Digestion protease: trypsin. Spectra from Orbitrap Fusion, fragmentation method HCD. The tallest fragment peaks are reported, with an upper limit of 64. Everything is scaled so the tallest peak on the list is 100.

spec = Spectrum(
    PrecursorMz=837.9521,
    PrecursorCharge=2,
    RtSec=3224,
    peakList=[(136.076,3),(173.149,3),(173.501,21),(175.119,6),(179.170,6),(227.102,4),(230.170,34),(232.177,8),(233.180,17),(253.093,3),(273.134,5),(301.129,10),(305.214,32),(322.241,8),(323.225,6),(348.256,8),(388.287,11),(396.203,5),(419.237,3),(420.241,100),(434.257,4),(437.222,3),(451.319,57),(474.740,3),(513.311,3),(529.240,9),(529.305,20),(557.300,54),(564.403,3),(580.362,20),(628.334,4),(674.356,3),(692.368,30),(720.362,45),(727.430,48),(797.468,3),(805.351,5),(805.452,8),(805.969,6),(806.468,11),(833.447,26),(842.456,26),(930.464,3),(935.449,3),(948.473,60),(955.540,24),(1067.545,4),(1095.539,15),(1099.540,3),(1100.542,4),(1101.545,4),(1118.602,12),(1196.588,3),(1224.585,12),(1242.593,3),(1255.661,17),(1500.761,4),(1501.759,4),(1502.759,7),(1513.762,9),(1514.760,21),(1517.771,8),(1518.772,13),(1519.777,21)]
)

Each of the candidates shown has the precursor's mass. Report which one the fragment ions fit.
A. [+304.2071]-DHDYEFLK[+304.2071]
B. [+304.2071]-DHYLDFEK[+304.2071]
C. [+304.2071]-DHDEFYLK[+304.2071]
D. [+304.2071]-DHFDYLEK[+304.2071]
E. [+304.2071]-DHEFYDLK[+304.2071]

(B)

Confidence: 99%
Annotation:
136.076  Imm-Y
273.134  int(HY-28)
301.129  int(HY)
305.214  tag ion
420.241  b_1
451.319  y_1
474.740  b_5(2+)
529.240  int(HYLD)
529.305  a_2
557.300  b_2
580.362  y_2
628.334  y_7(2+)
692.368  a_3
720.362  b_3
727.430  y_3
805.452  a_4
833.447  b_4
842.456  y_4
930.464  b_5-18
948.473  b_5
955.540  y_5
1067.545  a_6
1095.539  b_6
1118.602  y_6
1196.588  a_7
1224.585  b_7
1255.661  y_7